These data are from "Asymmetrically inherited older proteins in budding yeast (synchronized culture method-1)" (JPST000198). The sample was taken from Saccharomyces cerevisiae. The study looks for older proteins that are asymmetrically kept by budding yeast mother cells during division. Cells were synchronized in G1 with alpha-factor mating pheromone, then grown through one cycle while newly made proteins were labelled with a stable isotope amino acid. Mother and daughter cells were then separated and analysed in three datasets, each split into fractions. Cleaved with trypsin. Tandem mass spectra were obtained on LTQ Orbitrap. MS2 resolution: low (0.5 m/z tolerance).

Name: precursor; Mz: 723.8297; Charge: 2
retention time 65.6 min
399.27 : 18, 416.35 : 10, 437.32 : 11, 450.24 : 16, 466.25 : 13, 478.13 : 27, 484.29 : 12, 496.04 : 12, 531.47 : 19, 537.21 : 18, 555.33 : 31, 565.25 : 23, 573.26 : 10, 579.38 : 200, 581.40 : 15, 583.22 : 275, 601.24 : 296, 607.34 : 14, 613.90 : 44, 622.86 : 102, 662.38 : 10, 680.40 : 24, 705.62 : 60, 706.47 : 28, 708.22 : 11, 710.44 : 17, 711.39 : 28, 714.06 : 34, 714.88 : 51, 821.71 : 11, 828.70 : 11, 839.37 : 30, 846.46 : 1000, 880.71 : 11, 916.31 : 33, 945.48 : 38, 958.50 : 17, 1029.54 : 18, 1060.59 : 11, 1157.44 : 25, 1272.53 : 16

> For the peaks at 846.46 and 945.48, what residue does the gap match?
The gap is 99.02, which matches valine (V), residue mass 99.07.

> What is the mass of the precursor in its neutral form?
The calculation (m/z − 1.00728) × 2 returns 1445.645 Da.

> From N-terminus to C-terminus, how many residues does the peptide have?
Length: 13 residues.

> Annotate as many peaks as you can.
846.46 y7
945.48 y8 +V
1157.44 y10 +PD
579.38 y10++
622.86 y11++ +S
601.24 b6
916.31 b9 +PSM
613.90 y11-H2O++
583.22 b6-H2O
714.88 prec-H2O++

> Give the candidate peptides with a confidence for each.
SDSPDVPSMDQIR - very strong, 99%

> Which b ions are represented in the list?
b6 and b9.